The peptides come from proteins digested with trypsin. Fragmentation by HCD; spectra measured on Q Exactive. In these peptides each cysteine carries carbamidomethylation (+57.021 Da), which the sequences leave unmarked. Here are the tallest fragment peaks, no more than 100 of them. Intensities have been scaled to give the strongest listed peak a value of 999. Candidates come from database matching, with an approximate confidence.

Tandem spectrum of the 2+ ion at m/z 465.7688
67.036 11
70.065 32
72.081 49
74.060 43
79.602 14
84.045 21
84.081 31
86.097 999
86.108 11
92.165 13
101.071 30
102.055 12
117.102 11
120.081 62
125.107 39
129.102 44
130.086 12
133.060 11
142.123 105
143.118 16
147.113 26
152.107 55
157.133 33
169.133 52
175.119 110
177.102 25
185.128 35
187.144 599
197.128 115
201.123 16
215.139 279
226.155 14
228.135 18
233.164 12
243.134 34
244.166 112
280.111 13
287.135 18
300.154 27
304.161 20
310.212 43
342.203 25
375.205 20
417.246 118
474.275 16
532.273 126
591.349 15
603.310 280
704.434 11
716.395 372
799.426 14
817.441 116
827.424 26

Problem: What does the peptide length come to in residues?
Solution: Number of residues: 8.

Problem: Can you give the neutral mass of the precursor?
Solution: 929.523 Da, calculated as (m/z − 1.00728) × 2.

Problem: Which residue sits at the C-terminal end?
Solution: R, that is, arginine.

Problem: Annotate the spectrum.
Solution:
175.119,y1 +R
304.161,y2 +E
417.246,y3 +I
532.273,y4 +D
603.310,y5 +A
716.395,y6 +L
817.441,y7 +T
215.139,b2 +LT
287.135,y2-17
799.426,y7-18
197.128,b2-18
310.212,b3-18
187.144,a2
157.133,int(LA-28)
185.128,int(LA)
243.134,int(IE)
300.154,int(LAD)
74.060,T immonium
84.045,E-18 immonium
86.097,L/I immonium
102.055,E immonium

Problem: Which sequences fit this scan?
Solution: LTLADIER
Confidence: high, 90%